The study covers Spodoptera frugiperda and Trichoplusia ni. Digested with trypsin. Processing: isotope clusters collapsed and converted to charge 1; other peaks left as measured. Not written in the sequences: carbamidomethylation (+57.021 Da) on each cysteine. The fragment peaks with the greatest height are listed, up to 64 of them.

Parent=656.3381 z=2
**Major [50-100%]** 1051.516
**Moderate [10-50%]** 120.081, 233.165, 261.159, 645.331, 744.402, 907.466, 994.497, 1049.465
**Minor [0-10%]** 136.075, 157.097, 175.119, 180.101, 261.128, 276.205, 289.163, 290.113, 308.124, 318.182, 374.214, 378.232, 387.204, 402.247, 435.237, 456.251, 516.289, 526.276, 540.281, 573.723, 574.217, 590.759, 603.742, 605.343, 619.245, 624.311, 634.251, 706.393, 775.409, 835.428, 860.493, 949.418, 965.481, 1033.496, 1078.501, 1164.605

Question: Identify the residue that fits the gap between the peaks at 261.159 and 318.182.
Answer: Gap 57.023: glycine (G), residue mass 57.021.

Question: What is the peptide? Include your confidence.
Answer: FLGSYVENLNR [high, 99%]

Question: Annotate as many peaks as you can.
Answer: 120.081 is imm(F) | 136.075 is imm(Y) | 175.119 is y1 | 233.165 is a2 | 261.159 is b2 | 289.163 is y2 | 290.113 is GSY-H2O internal | 308.124 is GSY internal | 318.182 is b3 | 387.204 is b4-H2O | 402.247 is y3 | 516.289 is y4 | 645.331 is y5 | 744.402 is y6 | 907.466 is y7 | 994.497 is y8 | 1033.496 is y9-H2O | 1051.516 is y9 | 1164.605 is y10

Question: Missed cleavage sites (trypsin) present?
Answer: The peptide contains none.

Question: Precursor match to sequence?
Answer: The mass error is -0.2 ppm, as the calculated m/z is 656.3382.